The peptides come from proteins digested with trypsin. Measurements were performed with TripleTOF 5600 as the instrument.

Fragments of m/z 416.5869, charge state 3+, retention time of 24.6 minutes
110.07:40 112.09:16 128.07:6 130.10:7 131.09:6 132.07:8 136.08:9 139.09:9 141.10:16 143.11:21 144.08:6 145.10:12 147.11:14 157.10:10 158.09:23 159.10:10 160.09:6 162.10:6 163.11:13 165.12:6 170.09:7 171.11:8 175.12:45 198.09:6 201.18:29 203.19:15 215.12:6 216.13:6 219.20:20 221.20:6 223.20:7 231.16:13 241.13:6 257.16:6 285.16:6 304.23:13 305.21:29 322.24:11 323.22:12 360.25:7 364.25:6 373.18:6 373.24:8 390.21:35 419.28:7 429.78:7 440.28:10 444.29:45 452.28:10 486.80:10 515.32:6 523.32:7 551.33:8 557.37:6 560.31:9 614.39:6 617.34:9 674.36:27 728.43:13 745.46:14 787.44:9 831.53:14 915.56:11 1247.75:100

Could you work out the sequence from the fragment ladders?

Neutral precursor mass: 1246.739 Da, from m/z 416.5869 at charge 3+.

The y ions, taken from the C-terminus, build up from water plus a proton (19.018):
y1 175.12: +156.10 = R
y 390.21: +215.09 = a gap that could be N + T, or Q + S
y 560.31: +170.10 = a gap that could be A + V, or G + L/I
y 617.34: +57.03 = G
y 674.36: +57.02 = G
y 787.44: +113.08 = L/I
Whole peptide (MH+) minus the last y ion: 460.31 = R with the terminal +304.21

Starting from a proton (1.007), the b series reads from the N-terminus:
b 745.46: +744.45 = an unread stretch
b 915.56: +170.10 = a gap that could be A + V, or G + L/I
Last b ion to whole peptide (MH+, less water): 314.18 = an unread stretch

Joining the ladders at b 745.46 and y 560.31: 57.02 = G
Joining the ladders at b 745.46 and y 390.21: 113.08 = L/I
Joining the ladders at b 915.56 and y 390.21: 57.02 = G
Joining the ladders at b 915.56 and y 175.12: 158.07 = a gap that could be A + S, or G + T

These singly charged ions give only part of the sequence: [iTRAQ8plex]-RLGGGLG[158.07 Da]R. Leu and Ile weigh the same, so both are written L.

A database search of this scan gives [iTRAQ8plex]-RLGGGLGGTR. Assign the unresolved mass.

GT weighs 158.069, for the gap of 158.07.
Whole peptide: calculated 1246.741 Da, measured 1246.739.

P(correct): 0.99
Identified fragments:
* 158.09 = y1-NH3
* 175.12 = y1
* 231.16 = b1^2+
* 285.16 = int LGGG
* 305.21 = intact tag
* 373.18 = y4-NH3
* 373.24 = b5^2+
* 390.21 = y4
* 429.78 = b6^2+
* 486.80 = b8^2+
* 557.37 = b2-NH3
* 560.31 = y6
* 614.39 = b3-NH3
* 617.34 = y7
* 674.36 = y8
* 728.43 = b5-NH3
* 745.46 = b5
* 787.44 = y9
* 915.56 = b7
* 1247.75 = parent